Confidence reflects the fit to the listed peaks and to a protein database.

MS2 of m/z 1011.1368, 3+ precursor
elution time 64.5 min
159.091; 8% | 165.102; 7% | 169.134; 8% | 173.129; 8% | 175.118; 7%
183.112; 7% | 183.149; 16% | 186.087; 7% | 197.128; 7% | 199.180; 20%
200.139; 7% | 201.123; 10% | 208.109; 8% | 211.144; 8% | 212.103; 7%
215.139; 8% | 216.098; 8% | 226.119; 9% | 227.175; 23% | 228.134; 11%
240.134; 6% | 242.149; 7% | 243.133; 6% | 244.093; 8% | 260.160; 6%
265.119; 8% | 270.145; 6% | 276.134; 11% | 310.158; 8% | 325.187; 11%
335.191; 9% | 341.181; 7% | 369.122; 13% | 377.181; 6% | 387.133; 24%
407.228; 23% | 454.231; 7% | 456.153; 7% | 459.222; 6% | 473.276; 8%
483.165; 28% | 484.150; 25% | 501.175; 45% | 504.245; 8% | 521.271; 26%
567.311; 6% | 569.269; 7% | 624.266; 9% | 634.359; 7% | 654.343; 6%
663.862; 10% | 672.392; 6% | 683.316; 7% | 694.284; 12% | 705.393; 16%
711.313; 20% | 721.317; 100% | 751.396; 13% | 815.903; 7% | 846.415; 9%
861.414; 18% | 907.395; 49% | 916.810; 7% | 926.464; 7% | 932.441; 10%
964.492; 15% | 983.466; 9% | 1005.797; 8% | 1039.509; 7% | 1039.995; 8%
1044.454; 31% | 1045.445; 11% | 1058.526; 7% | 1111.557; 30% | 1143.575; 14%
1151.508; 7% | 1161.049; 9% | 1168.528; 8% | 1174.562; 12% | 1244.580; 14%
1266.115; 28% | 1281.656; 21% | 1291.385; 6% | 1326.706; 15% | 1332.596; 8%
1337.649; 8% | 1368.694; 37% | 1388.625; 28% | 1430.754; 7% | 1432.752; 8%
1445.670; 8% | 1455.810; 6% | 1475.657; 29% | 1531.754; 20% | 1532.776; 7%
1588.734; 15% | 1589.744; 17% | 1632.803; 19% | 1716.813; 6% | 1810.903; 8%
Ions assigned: int. LS-CO at 173.129, int. LS-H2O at 183.112, int. PL-CO at 183.149, int. LT-H2O at 197.128, int. LN-CO at 200.139, int. LS at 201.123, int. PL at 211.144, int. NP at 212.103, int. LT at 215.139, int. NE-CO at 216.098, int. LN at 228.134, int. QL at 242.149, int. EL at 243.133, int. NE at 244.093, int. FQ at 276.134, int. NPL at 325.187, y3+ at 335.191, b3-H2O+ at 369.122, int. TFQ at 377.181, b3+ at 387.133, int. PLNE at 454.231, b4-H2O+ at 483.165, b4-NH3+ at 484.150, b4+ at 501.175, int. PLNEL at 567.311, y5+ at 624.266, a6+ at 683.316, b6-NH3+ at 694.284, b6+ at 711.313, y6+ at 721.317, y7+ at 907.395, y16++ at 932.441, y18++ at 1039.509, y8+ at 1044.454, b10-NH3+ at 1151.508, y20++ at 1161.049, b10+ at 1168.528, y10+ at 1244.580, y22++ at 1266.115, y12+ at 1388.625, y13+ at 1475.657, y14+ at 1588.734, y14+ isotope at 1589.744, y15+ at 1716.813
Candidate sequences:
* C[Pyro-carbamidomethyl]DKNPLNELTFQLSGSSLHWPC[Carbamidomethyl]ESTK | likely
Precursor neutral mass: 3030.389 Da

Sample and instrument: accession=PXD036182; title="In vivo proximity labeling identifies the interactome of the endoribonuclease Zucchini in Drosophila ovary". Biological source: Drosophila melanogaster. Recorded for this sample: material: ovary; genotype: transgenic Zucchini-TurboID; treatment: bait: Zucchini-TurboID; extract: streptavidin-enriched biotinylated peptides. enzyme=trypsin. Spectra were recorded on Orbitrap Eclipse using HCD fragmentation.